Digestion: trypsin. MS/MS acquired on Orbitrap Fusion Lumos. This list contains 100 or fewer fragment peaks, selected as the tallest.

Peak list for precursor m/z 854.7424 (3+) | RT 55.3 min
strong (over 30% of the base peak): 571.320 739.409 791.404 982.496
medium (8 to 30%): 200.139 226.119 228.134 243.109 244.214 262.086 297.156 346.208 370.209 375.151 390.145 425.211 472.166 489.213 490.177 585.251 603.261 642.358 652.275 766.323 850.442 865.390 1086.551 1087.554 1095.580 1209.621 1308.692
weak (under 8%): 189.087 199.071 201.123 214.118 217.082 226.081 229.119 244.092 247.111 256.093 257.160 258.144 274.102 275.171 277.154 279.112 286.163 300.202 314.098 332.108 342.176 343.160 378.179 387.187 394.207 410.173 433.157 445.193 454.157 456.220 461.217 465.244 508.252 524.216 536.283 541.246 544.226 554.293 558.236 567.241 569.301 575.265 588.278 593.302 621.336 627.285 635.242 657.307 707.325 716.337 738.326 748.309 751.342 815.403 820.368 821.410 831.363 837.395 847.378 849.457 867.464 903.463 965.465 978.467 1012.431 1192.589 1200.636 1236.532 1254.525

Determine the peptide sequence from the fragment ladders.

The neutral mass is 2561.205 Da for the 3+ precursor at m/z 854.7424.

From a start of water plus a proton (19.018), the y ions read from the C-terminal end:
y2 275.171: +256.153 = maybe K + Q; order not shown
y3 346.208: +71.037 = A
y5 571.320: +225.112 = maybe P + Q; order not shown
y6 642.358: +71.038 = A
y7 739.409: +97.051 = P
y8 867.464: +128.055 = Q
y9 982.496: +115.032 = D
y10 1095.580: +113.084 = L/I
y11 1209.621: +114.041 = N
y12 1308.692: +99.071 = V
MH+ exceeds the last y ion by 1253.52, corresponding to an unassigned stretch

b series from the N-terminal end, starting value H+ (1.007):
b ion 274.102: +273.095 = maybe C(+57.02) + L/I, or S + W; order not shown
b ion 375.151: +101.049 = T
b ion 490.177: +115.026 = D
b ion 603.261: +113.084 = L/I
b ion 766.323: +163.062 = Y
b ion 865.390: +99.067 = V
b ion 1012.431: +147.041 = M(+15.99)
b ion 1254.525: +242.094 = maybe N + Q; order not shown

That gives {273.095}TDLYVM(+15.99){242.094}VNLDQPA{225.112}A{256.153}; these steps do not settle the rest. L is written for L/I.

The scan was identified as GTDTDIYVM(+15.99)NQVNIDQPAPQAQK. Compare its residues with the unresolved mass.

273.095 = GTD (calculated 273.096)
242.094 = NQ (calculated 242.102)
225.112 = PQ (calculated 225.111)
256.153 = QK (calculated 256.154)
Peptide mass: 2561.207 Da (calculated).

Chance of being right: 0.99
Fragment matches:
y7	739.409
y5	571.320
y9	982.496
b6	603.261
y8-NH3	850.442
y11	1209.621
b6-H2O	585.251
int(VM(+15.99)NQ)	489.213
b5	490.177
b5-H2O	472.166
y6	642.358
int(QP)	226.119
int(QV-CO)	200.139
int(QPA)	297.156
y3	346.208
int(M(+15.99)NQ)	390.145
int(PQAQ)	425.211
b8	865.390
y7^2	370.209
int(NQ)	243.109
y10	1095.580
b7	766.323
int(M(+15.99)N)	262.086
b4	375.151
int(QV)	228.134
y12	1308.692
b3-H2O	256.093
int(DTD)	332.108
int(TD)	217.082
b7-H2O	748.309
int(PAPQAQ)	593.302
y9-NH3	965.465
int(YVM(+15.99))	410.173
b3	274.102
y2	275.171
int(DQ)	244.092
int(PAPQA)	465.244
b11	1254.525
b8-H2O	847.378
y5^2	286.163
int(QPAP)	394.207
a6	575.265
y8	867.464
y2-NH3	258.144
y11-NH3	1192.589
a8	837.395
int(DI-CO)	201.123
int(VN)	214.118
int(YVM(+15.99)N)	524.216
a7	738.326
y2-H2O	257.160
int(NQV)	342.176
int(DTDI)	445.193
int(NID)	343.160
int(TD-H2O)	199.071
int(DTD-H2O)	314.098
int(VM(+15.99))	247.111
y5-NH3	554.293
int(NQVN)	456.220
int(TDTD)	433.157
int(DI)	229.119
int(IY)	277.154
int(TD-CO)	189.087
b9	1012.431